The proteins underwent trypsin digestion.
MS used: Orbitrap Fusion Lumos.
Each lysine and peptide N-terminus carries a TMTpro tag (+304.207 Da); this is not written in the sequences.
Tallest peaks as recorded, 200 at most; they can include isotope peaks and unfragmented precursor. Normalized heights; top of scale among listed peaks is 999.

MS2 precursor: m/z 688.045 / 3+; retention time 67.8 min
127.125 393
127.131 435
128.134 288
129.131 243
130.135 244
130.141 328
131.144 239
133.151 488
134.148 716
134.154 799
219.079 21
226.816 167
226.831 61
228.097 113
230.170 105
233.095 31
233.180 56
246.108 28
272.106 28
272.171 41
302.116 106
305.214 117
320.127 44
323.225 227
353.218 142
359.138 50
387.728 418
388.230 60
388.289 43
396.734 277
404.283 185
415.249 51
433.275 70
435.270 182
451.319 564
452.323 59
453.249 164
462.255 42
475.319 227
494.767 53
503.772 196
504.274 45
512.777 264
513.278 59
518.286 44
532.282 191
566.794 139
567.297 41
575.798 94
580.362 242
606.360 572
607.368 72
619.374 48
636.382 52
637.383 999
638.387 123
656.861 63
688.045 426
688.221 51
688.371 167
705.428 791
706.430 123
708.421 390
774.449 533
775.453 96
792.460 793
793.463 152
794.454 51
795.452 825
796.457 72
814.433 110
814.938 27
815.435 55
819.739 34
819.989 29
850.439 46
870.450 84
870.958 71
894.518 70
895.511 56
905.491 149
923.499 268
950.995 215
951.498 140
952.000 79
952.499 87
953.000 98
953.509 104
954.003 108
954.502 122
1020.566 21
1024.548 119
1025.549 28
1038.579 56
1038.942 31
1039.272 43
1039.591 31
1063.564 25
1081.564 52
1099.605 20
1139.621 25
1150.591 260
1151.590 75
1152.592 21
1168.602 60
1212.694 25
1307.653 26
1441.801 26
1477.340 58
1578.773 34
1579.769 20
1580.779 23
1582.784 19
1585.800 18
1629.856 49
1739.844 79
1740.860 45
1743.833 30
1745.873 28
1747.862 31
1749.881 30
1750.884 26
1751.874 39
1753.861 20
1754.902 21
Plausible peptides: {"VAMVSMTGSVSAGEK": "99%"}
Molecular formula: C75[13C]14H154N18[15N]4O28S2
Order taken from the database: none
Peak identities: 127.125 -> reporter, 127.131 -> reporter, 128.134 -> reporter, 129.131 -> reporter, 130.135 -> reporter, 130.141 -> reporter, 131.144 -> reporter, 133.151 -> reporter, 134.148 -> reporter, 134.154 -> reporter, 219.079 -> int. SM, 228.097 -> int. TGS-H2O, 233.095 -> int. MT, 246.108 -> int. TGS, 302.116 -> int. SMT-H2O, 305.214 -> intact tag, 320.127 -> int. SMT, 404.283 -> b1+, 451.319 -> y1+, 452.323 -> y1+ 13C, 475.319 -> b2+, 580.362 -> y2+, 606.360 -> b3+, 607.368 -> b3+ 13C, 619.374 -> y3-H2O+, 637.383 -> y3+, 638.387 -> y3+ 13C, 688.045 -> precursor+++, 705.428 -> b4+, 706.430 -> b4+ 13C, 708.421 -> y4+, 774.449 -> b5-H2O+, 775.453 -> b5-H2O+ 13C, 792.460 -> b5+, 793.463 -> b5+ 13C, 795.452 -> y5+, 796.457 -> y5+ 13C, 894.518 -> y6+, 895.511 -> a6+, 905.491 -> b6-H2O+, 923.499 -> b6+, 1020.566 -> y8-H2O+, 1024.548 -> b7+, 1025.549 -> b7+ 13C, 1038.579 -> y8+, 1039.591 -> y8+ 13C, 1063.564 -> b8-H2O+, 1081.564 -> b8+, 1139.621 -> y9+, 1150.591 -> b9-H2O+, 1151.590 -> b9-H2O+ 13C, 1152.592 -> b9-H2O+ 13C2, 1168.602 -> b9+